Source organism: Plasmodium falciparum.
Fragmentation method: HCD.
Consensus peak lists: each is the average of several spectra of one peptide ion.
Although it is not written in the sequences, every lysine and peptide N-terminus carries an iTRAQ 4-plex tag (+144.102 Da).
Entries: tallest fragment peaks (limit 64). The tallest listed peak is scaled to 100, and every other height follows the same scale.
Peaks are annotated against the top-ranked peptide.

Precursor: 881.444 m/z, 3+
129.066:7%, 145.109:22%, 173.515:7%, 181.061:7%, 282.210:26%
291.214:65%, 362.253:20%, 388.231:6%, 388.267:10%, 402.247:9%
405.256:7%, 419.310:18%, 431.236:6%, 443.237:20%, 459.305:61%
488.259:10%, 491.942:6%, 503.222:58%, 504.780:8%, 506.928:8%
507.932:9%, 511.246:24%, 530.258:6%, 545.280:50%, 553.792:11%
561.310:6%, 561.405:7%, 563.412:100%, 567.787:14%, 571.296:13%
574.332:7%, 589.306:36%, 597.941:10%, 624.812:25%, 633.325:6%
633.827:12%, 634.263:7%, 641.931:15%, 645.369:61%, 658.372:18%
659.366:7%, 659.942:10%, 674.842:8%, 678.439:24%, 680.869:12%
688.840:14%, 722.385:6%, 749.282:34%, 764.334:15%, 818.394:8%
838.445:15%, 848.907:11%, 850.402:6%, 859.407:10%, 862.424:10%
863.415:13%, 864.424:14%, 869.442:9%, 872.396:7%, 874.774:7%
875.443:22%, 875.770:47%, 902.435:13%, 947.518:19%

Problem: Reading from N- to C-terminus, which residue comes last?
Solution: Lysine, K.

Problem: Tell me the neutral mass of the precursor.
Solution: 2641.310 Da [(m/z − 1.00728) × 3].

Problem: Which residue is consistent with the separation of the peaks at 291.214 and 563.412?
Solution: The gap equals 272.198 and corresponds to lysine (K) with an iTRAQ 4-plex tag, which has a residue mass of 272.197.

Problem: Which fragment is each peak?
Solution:
  291.214 y1 +K
  563.412 y2 +K
  282.210 y2++
  678.439 y3 +D
  504.780 y6++ +TND
  633.827 y9++ +SGN
  947.518 y13++
  503.222 b3 +END
  634.263 b4 +M
  749.282 b5 +D
  511.246 b6++ +K
  567.787 b7++ +I
  624.812 b8++ +N
  688.840 b9++ +Q
  388.231 y4-H2O++
  859.407 b13-H2O++
  875.443 prec-H2O+++
  875.770 prec-NH3+++
  145.109 whole tag

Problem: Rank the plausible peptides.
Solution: ENDMDKINQSGNTNDDKK
Reliability: firm
Other candidates: nothing close

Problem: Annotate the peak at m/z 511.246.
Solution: Assignment for m/z 511.246: b6++, i.e. the first 6 residues (ENDMDK), charge 2+.

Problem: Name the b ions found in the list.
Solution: b3, b4, b5, b6, b7, b8 and b9.